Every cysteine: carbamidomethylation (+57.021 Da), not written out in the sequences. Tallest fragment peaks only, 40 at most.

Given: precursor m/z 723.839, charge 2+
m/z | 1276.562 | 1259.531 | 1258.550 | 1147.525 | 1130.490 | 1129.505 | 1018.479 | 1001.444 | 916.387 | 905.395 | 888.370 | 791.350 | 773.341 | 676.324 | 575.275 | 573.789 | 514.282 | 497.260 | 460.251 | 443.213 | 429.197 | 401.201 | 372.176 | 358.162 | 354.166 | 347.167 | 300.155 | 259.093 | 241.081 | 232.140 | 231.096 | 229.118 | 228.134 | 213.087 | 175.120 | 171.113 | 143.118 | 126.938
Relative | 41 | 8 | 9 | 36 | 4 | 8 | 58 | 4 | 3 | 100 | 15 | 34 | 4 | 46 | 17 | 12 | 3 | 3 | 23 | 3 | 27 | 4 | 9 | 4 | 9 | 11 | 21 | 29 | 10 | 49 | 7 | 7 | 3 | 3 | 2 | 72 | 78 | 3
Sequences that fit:
  AVEELNDTDLDGR (0.99)
Chemical formula: C58H95N17O26; Theoretical neutral mass: 1445.6634 Da; Share of listed intensity explained: 96%; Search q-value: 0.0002; Precursor neutral mass: 1445.663 Da; Order taken from the database: A1-V2
Fragment matches: y1 (175.120), y2 (232.140), y3 (347.167), y4 (460.251), y5 (575.275), y6 (676.324), y7 (791.350), y8 (905.395), y9 (1018.479), y10 (1147.525), y11 (1276.562), b2 (171.113), b3 (300.155), b4 (429.197), y7-H2O (773.341), y8-NH3 (888.370), y9-NH3 (1001.444), y10-H2O (1129.505), y10-NH3 (1130.490), y11-H2O (1258.550), y11-NH3 (1259.531), a2 (143.118), a4 (401.201), internal LN (228.134), internal VE (229.118), internal EE-CO (231.096), internal EE-H2O (241.081), internal EE (259.093), internal EEL-H2O (354.166), internal VEE (358.162), internal EEL (372.176)

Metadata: Digestion protease: trypsin. MS2 fragmentation method: HCD.